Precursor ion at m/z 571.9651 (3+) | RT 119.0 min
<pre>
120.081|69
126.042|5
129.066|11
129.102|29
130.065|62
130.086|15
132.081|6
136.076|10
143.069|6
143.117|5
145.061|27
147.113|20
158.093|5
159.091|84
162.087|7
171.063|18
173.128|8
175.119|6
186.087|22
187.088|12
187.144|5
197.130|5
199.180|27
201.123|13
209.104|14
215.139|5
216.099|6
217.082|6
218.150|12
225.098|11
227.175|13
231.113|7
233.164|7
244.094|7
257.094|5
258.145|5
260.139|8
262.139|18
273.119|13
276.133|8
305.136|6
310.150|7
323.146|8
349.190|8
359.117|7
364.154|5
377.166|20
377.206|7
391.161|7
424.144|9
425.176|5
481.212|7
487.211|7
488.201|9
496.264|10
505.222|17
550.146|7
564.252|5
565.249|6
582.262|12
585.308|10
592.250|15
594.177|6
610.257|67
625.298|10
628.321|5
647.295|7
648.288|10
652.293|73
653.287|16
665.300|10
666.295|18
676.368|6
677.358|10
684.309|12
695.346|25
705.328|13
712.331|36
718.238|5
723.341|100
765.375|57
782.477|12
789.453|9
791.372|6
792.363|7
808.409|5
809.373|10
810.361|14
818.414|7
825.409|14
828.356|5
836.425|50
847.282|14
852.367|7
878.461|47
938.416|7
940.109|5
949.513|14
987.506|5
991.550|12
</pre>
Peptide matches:
* AHTDAGGIILLFQDDK	80%
* AHTDAGGLILLFQDDK	15%
Mass alone cannot separate the I and L versions.
Ion assignments (top candidate): 120.081 is F immonium | 129.066 is AG internal | 129.102 is y1-18 | 130.086 is y1-17 | 147.113 is y1 | 186.087 is AGG internal | 199.180 is II-28 internal | 209.104 is b2 | 216.099 is QD-28 internal | 217.082 is TD internal | 227.175 is II internal | 244.094 is QD internal | 262.139 is y2 | 276.133 is FQ internal | 310.150 is b3 | 359.117 is QDD internal | 377.166 is y3 | 391.161 is FQD internal | 425.176 is b4 | 487.211 is y4-18 | 488.201 is y4-17 | 505.222 is y4 | 582.262 is a7 | 592.250 is b7-18 | 610.257 is b7 | 652.293 is y5 | 695.346 is a8 | 705.328 is b8-18 | 723.341 is b8 | 765.375 is y6 | 818.414 is b9-18 | 836.425 is b9 | 878.461 is y7 | 949.513 is b10 | 991.550 is y8

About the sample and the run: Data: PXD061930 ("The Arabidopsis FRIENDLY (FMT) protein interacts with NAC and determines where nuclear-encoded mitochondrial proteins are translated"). The sample is from Arabidopsis thaliana. Sample conditions: material: seedlings; time: 8 days growth, 6 h biotin labelling; medium: liquid medium; extract: streptavidin-purified biotinylated proteins, on-bead trypsin digest. Proteins were subjected to digestion with trypsin. Acquired on Q Exactive Plus.